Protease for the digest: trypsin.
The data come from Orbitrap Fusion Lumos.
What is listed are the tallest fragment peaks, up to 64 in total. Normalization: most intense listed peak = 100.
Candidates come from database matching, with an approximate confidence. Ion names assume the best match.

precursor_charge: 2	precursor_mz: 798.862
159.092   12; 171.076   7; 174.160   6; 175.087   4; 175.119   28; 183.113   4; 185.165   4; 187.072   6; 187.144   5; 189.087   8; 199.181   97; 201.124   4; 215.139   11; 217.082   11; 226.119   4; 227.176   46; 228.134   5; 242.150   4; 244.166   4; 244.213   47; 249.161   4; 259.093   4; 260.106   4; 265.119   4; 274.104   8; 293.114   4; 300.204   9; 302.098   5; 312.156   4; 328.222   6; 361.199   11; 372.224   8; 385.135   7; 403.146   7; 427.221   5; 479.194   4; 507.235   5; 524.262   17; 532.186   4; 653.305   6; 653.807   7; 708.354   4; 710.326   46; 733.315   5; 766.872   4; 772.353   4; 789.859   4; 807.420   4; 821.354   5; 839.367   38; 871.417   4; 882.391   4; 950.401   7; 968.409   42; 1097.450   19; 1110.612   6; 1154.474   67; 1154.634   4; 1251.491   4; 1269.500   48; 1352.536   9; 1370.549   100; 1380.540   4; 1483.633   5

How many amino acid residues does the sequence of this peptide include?
The peptide has 13 residues.

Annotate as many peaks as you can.
175.12 = y1 +R, 361.20 = y2 +W, 524.26 = y3 +Y, 653.31 = y4 +E, 710.33 = y5 +G, 839.37 = y6 +E, 968.41 = y7 +E, 1097.45 = y8 +E, 1154.47 = y9 +G, 1269.50 = y10 +D, 1370.55 = y11 +T, 1483.63 = y12 +L, 227.18 = b2 +LL, 328.22 = b3 +T, 507.24 = y3-NH3, 821.35 = y6-H2O, 950.40 = y7-H2O, 1251.49 = y10-H2O, 1352.54 = y11-H2O, 733.32 = y12-H2O++, 199.18 = a2, 789.86 = parent-H2O++, 187.07 = int(GE), 187.14 = int(LT-CO), 189.09 = int(TD-CO), 215.14 = int(LT), 217.08 = int(TD), 259.09 = int(EE), 265.12 = int(EY-CO), 274.10 = int(TDG), 293.11 = int(EY), 302.10 = int(DGE), 403.15 = int(TDGE), 479.19 = int(EYW), 159.09 = W immonium

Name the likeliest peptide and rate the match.
LLTDGEEEGEYWR
Est. probability: 99%

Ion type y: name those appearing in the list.
y1, y2, y3, y4, y5, y6, y7, y8, y9, y10, y11 and y12.